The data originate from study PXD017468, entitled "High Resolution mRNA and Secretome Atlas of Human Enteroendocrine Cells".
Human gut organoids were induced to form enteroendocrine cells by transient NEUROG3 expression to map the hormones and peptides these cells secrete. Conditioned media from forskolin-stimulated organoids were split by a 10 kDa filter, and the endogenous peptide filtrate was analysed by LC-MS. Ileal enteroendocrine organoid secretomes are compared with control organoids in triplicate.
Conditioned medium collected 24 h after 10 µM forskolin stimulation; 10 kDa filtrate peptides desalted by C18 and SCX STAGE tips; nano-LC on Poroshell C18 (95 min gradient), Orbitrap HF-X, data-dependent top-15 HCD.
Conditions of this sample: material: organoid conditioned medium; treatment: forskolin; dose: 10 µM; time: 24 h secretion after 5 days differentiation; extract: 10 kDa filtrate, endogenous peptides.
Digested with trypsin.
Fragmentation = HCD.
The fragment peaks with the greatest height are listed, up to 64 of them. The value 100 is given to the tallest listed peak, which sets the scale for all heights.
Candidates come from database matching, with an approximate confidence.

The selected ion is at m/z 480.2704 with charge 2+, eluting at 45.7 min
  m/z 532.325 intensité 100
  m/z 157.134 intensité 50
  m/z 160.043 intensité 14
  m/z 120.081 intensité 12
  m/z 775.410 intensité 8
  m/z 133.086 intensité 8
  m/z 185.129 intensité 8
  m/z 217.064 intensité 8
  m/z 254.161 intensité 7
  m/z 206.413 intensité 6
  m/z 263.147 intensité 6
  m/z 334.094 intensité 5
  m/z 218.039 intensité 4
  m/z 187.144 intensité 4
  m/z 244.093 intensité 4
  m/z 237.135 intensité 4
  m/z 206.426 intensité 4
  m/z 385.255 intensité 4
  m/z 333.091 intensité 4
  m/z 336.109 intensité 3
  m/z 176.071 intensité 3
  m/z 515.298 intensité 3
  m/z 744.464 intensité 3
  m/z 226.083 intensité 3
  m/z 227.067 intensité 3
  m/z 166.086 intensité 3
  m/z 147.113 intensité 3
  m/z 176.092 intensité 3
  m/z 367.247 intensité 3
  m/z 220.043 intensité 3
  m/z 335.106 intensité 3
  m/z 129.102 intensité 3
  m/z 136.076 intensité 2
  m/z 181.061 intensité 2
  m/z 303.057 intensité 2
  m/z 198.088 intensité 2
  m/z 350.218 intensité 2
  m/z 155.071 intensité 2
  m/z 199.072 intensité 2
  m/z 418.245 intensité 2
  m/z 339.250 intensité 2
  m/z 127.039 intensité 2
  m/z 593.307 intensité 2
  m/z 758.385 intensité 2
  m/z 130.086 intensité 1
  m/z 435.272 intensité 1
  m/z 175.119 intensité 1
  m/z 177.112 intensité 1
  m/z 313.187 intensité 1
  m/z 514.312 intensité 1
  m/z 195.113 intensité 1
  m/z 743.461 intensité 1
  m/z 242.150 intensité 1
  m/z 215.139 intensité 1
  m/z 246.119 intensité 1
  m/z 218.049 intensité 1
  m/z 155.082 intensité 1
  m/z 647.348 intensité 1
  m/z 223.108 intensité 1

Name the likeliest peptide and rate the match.
* AIQDPRLF (firm, 98%)

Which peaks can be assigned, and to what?
ion	m/z
y1 +F	166.086
y3 +RL	435.272
y4 +P	532.325
y5 +D	647.348
y6 +Q	775.410
b2 +AI	185.129
b3 +Q	313.187
y3-NH3	418.245
y4-H2O	514.312
y4-NH3	515.298
y6-NH3	758.385
a2	157.134
internal-IQ	242.150
internal-QD	244.093
internal-PR	254.161
internal-PRL	367.247
Imm-F	120.081

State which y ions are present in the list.
y1, y3, y4, y5 and y6.